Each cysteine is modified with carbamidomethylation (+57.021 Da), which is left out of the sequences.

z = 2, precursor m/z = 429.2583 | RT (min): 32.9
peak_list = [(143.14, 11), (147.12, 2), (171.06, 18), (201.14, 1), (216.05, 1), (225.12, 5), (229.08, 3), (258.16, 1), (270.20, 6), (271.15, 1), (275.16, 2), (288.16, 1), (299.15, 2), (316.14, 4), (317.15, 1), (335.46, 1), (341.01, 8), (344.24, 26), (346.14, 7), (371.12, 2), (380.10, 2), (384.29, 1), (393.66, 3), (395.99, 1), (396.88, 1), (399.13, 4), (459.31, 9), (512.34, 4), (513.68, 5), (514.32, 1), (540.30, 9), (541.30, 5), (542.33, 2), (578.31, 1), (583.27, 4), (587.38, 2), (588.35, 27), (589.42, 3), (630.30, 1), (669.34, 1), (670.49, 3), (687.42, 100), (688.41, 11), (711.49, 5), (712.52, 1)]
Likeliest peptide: AVVEIAQK
P(correct): 99%
Modifications: none; Calculated monoisotopic mass: 856.5018 Da; Precursor mass error: +0.3 ppm; Explained intensity: 79%; Protein's organism: Mesomycoplasma hyopneumoniae; Order not shown by the fragments: none
Interpreted peaks:
a2: 143.14
b2: 171.06
b3: 270.20
y2: 275.16
y6++: 344.24
y3: 346.14
y7++: 393.66
b4: 399.13
y4: 459.31
b5: 512.34
b6: 583.27
y5: 588.35
y5 13C: 589.42
y6-NH3: 670.49
y6: 687.42
y6 13C: 688.41
b7: 711.49
b7 13C: 712.52

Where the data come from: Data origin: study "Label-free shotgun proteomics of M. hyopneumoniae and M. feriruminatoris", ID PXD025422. Species in the dataset: Mesomycoplasma hyopneumoniae 232 and Mycoplasma feriruminatoris. Conditions of this sample: strain: 232; material: cells; medium: Hayflick medium without glucose with 0.5% sodium pyruvate; time: 48 h growth. Digestion was done with trypsin. Peptides were fragmented with CID and the spectra were recorded on LTQ Orbitrap Velos. Fragment masses are of low resolution, good to about 0.5 m/z.